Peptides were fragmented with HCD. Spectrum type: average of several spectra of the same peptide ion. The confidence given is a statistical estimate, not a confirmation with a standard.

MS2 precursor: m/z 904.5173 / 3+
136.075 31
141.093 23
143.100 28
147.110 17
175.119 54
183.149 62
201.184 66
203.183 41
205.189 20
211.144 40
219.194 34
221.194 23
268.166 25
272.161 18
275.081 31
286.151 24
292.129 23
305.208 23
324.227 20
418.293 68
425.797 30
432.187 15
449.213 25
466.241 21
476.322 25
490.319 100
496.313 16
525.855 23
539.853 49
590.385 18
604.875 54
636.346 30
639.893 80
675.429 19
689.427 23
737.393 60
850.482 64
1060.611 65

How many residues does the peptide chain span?
It has 18 residues.

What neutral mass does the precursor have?
By the relation M = (m/z − 1.00728) × 3, M is 2710.530 Da.

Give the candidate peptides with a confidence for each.
[iTRAQ8plex]-LK[iTRAQ8plex]EVEAVC[Carbamidomethyl]NPIITAVYQR
Conf.: 0.99

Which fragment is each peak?
136.08 -> Imm-Y | 175.12 -> y1 | 183.15 -> int(PI-CO) | 211.14 -> int(PI) | 272.16 -> int(TAV) | 275.08 -> int(C[Carbamidomethyl]N) | 286.15 -> y2-NH3 | 292.13 -> int(YQ) | 305.21 -> tag ion | 324.23 -> int(PII) | 418.29 -> b1 | 425.80 -> b2²⁺ | 449.21 -> y3-NH3 | 466.24 -> y3 | 490.32 -> b3²⁺ | 496.31 -> int(PIITA) | 539.85 -> b4²⁺ | 636.35 -> y5 | 639.89 -> b6²⁺ | 689.43 -> b7²⁺ | 737.39 -> y6 | 850.48 -> y7 | 1060.61 -> y9

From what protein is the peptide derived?
Heat shock 70 kDa protein BIP1 (BIP1, Q9LKR3), residues 628 to 645 (shared; other genes: 1).

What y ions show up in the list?
y1, y3, y5, y6, y7 and y9.

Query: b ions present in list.
b1, b2, b3, b4, b6 and b7.